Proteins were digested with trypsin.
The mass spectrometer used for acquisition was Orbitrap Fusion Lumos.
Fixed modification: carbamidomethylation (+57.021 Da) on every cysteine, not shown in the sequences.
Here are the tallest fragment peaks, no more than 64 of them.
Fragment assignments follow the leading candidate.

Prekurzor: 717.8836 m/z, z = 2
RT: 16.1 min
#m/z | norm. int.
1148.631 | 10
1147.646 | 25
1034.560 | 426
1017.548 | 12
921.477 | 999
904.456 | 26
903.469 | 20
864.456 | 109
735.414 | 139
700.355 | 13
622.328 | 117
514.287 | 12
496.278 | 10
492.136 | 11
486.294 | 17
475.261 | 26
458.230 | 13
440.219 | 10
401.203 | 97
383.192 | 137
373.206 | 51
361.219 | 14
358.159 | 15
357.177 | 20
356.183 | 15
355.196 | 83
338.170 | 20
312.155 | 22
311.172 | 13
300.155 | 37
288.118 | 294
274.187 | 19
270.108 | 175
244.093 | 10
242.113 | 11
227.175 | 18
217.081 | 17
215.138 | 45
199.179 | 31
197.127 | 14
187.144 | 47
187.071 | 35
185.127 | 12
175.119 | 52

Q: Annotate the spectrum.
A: y1 175.12 | b2 187.07 | internal-TL-CO 187.14 | internal-TL-H2O 197.13 | internal-LI-CO 199.18 | internal-TL 215.14 | internal-DT 217.08 | internal-LI 227.18 | b3-H2O 270.11 | y2 274.19 | b3 288.12 | internal-IGE 300.16 | y3 361.22 | a4 373.21 | b4-H2O 383.19 | b4 401.20 | y4-NH3 458.23 | y4 475.26 | a5 486.29 | b5-H2O 496.28 | b5 514.29 | y5 622.33 | b7 700.36 | y6 735.41 | y7 864.46 | y8-H2O 903.47 | y8-NH3 904.46 | y8 921.48 | y9 1034.56 | y10 1147.65

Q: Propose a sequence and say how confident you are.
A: ADTLIGEIFNSVR - 99%

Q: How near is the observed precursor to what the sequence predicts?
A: The error is +0.8 ppm, given a calculated m/z of 717.8830.